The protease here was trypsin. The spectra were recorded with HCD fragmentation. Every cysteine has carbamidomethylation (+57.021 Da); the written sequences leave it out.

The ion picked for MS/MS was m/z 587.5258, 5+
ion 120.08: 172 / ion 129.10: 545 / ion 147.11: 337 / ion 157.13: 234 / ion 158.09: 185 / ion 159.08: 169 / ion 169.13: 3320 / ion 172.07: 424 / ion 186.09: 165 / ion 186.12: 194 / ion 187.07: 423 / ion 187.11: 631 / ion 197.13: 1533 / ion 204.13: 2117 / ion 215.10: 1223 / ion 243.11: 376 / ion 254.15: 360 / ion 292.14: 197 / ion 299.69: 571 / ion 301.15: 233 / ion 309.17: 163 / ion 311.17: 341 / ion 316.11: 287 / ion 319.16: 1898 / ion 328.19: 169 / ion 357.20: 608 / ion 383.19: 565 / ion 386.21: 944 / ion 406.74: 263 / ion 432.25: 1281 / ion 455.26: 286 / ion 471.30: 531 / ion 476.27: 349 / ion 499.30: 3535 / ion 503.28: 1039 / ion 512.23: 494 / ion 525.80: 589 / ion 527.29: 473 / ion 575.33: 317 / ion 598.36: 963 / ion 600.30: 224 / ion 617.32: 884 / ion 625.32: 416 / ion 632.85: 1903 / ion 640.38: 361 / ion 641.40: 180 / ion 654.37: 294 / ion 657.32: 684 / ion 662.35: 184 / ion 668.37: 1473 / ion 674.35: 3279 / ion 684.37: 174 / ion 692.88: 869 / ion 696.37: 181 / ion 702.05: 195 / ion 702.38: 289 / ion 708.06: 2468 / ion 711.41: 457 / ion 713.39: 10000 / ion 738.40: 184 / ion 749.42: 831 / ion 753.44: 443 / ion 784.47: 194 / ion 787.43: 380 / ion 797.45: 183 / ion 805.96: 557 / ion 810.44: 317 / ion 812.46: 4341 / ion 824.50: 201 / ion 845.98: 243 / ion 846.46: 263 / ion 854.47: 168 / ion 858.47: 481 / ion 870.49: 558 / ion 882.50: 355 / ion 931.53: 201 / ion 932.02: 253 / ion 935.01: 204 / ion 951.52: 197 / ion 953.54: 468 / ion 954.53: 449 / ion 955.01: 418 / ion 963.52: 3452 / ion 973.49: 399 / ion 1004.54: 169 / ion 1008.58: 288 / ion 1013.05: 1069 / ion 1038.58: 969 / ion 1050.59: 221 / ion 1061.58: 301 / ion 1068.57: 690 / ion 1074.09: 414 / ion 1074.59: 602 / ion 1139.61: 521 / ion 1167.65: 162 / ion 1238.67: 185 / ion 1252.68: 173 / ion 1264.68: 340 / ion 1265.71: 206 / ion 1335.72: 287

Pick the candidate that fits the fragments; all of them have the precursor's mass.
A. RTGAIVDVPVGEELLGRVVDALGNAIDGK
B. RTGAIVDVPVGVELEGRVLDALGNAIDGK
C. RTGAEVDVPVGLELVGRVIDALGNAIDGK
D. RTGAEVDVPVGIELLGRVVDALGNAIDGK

RTGAIVDVPVGEELLGRVVDALGNAIDGK, labeled A. Matched b and y ions: 35 for A, 30 for B, 20 for C and 22 for D.

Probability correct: 99%
Ion assignments:
y1-H2O	129.10
y1	147.11
b3 2+	158.09
int. TG	159.08
int. VP-CO	169.13
int. GN	172.07
int. NA	186.09
y2-H2O	186.12
int. GE	187.07
y2-NH3	187.11
int. VP	197.13
y2	204.13
int. VD	215.10
int. GNA	243.11
int. PVG	254.15
b6 2+	299.69
y3-H2O	301.15
y6 2+	309.17
int. GEE	316.11
y3	319.16
b7 2+	357.20
int. PVGE	383.19
b4	386.21
b8 2+	406.74
y4	432.25
b9 2+	455.26
a5	471.30
b5	499.30
y5	503.28
int. PVGEE	512.23
b6	598.36
y6-NH3	600.30
y6	617.32
int. PVGEEL	625.32
y7-NH3	657.32
b13 2+	662.35
y7	674.35
y14-NH3 2+	684.37
y14 2+	692.88
b7-NH3	696.37
y21 3+	708.06
b7	713.39
y15 2+	749.42
a8	784.47
y8	787.43
y16-NH3 2+	797.45
y16 2+	805.96
b8	812.46
y9	858.47
y17 2+	870.49
b18 2+	931.53
y18 2+	935.01
y19-NH3 2+	955.01
y19 2+	963.52
y10	973.49
y20-NH3 2+	1004.54
b10	1008.58
y20 2+	1013.05
b20 2+	1038.58
y21 2+	1061.58
b21 2+	1074.09
b21 2+ M+1	1074.59
y25-H2O 2+	1265.71